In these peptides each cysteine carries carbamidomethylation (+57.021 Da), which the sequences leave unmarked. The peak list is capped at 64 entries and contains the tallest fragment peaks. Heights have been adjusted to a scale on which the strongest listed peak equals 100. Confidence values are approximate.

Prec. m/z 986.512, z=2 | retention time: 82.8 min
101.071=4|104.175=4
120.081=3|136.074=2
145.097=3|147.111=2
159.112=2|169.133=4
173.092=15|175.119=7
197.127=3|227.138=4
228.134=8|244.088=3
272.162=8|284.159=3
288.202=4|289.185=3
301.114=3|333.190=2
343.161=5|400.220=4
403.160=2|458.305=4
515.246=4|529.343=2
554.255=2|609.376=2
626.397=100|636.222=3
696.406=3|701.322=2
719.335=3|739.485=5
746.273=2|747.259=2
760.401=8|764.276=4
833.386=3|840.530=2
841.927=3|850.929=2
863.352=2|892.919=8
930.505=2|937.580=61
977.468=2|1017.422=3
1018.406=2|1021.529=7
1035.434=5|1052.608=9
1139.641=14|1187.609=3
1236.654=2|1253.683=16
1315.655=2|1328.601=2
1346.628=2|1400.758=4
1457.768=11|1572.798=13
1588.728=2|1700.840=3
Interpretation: TAVQN(+0.98)GFNSDPTIPAGLIR (99%)
Modifications: deamidation on N5 | Monoisotopic mass: 1971.0062 Da | Share of listed intensity explained: 81% | Bond coverage: 16 of 18 | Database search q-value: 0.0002 | From protein: Plant heme peroxidase family profile domain-containing protein (AXG93_4476s1010, A0A176W3Y4) | Location: 173-191 | Neutral mass: 1971.009 Da | Residues the ladder does not order: T1-A2, G16-L17
Peak annotations:
175.119	y1 +R
288.202	y2 +I
458.305	y4 +GL
529.343	y5 +A
626.397	y6 +P
739.485	y7 +I
840.530	y8 +T
937.580	y9 +P
1052.608	y10 +D
1139.641	y11 +S
1253.683	y12 +N
1400.758	y13 +F
1457.768	y14 +G
1572.798	y15 +N(+0.98)
1700.840	y16 +Q
850.929	y16^2+
173.092	b2 +TA
272.162	b3 +V
400.220	b4 +Q
515.246	b5 +N(+0.98)
719.335	b7 +GF
833.386	b8 +N
1035.434	b10 +SD
1346.628	b13 +PTI
609.376	y6-NH3
1236.654	y12-NH3
841.927	y16-H2O^2+
554.255	b6-H2O
701.322	b7-H2O
1017.422	b10-H2O
1018.406	b10-NH3
1328.601	b13-H2O
145.097	a2
228.134	int(VQ)
301.114	int(QN(+0.98)G)
343.161	int(VQN(+0.98))
101.071	Imm-Q
120.081	Imm-F

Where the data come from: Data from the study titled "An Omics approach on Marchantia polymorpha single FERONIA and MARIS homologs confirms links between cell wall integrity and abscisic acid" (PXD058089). The material is from Marchantia polymorpha. Conditions of this sample: run type: fraction series; material: thallus with rhizoids; pooled conditions: Tak-1, Tak-2, Mpfer-1, Mpmri-1; extract: strong cation exchange fractionation; fraction: SCX fraction 5. Proteolytic enzyme: trypsin. Instrument: Q Exactive Plus, HCD.